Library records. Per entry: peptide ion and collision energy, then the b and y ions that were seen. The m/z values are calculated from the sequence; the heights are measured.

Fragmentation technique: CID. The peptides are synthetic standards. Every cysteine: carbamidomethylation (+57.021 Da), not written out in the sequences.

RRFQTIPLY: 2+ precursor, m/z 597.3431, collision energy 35
182.08 120 y1
295.17 50 y2
313.21 30 b2
345.20 430 b5 2+
392.22 240 y3
401.74 140 b6 2+
450.26 180 b7 2+
460.28 20 b3
505.30 50 y4
506.81 999 b8 2+
519.29 10 y8 2+
588.34 340 b4
606.35 10 y5
689.38 10 b5
802.47 140 b6
881.48 10 y7
899.52 30 b7
1012.61 360 b8

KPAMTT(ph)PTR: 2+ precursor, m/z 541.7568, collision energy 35
175.12 50 y1
226.15 320 b2
276.17 20 y2
297.19 10 b3
355.65 70 b6 2+
373.22 999 y3
393.66 60 y6 2+
428.23 140 b4
429.18 50 y7 2+
454.70 30 b8 2+
477.71 490 y8 2+
529.28 170 b5
655.28 80 y5
710.29 130 b6
786.32 210 y6
857.36 529 y7
908.39 30 b8
954.41 250 y8

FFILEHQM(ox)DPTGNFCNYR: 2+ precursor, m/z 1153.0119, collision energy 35
408.23 23 b3
452.23 11 y3
612.26 34 y4
759.32 69 y5
787.41 80 b6
828.34 80 y13 2+
873.37 34 y6
892.86 34 y14 2+
915.47 103 b7
930.39 92 y7
949.40 69 y15 2+
1005.94 57 y16 2+
1031.44 11 y8
1062.51 57 b8
1128.49 999 y9
1177.53 436 b9
1243.52 103 y10
1375.64 23 b11
1390.55 80 y11
1432.66 11 b12
1518.61 92 y12
1546.70 23 b13
1655.67 80 y13
1693.77 23 b14
1784.71 23 y14

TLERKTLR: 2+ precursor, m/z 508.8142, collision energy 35
175.12 210 y1
215.14 70 b2
250.65 20 b4 2+
288.20 50 y2
337.23 559 y5 2+
344.18 30 b3
389.25 90 y3
401.75 60 y6 2+
421.76 30 b7 2+
458.29 80 y7 2+
500.28 999 b4
517.35 200 y4
628.38 70 b5
673.45 10 y5
729.43 20 b6
842.51 250 b7

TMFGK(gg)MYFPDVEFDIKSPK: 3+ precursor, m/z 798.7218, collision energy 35
233.10 24 b2
244.17 73 y2
331.20 195 y3
340.17 49 b5 2+
344.21 98 y6 2+
380.16 73 b3
405.69 49 b6 2+
417.74 122 y7 2+
437.19 49 b4
459.29 98 y4
482.26 49 y8 2+
487.22 73 b7 2+
531.80 268 y9 2+
560.75 24 b8 2+
572.38 219 y5
589.31 73 y10 2+
609.28 49 b9 2+
637.83 780 y11 2+
666.79 98 b10 2+
679.32 219 b5
687.40 195 y6
711.37 512 y12 2+
716.33 219 b11 2+
780.85 853 b12 2+
810.36 98 b6
834.47 268 y7
854.38 98 b13 2+
858.42 634 y14 2+
911.89 171 b14 2+
963.51 366 y8
968.44 98 b15 2+
973.43 219 b7
979.49 195 y15 2+
1008.00 585 y16 2+
1032.48 98 b16 2+
1062.58 122 y9
1076.00 244 b17 2+
1081.54 999 y17 2+
1120.50 317 b8
1124.53 49 b18 2+
1147.06 49 y18 2+
1177.61 73 y10
1274.66 292 y11
1332.58 73 b10
1421.73 73 y12
1431.64 24 b11
1584.79 24 y13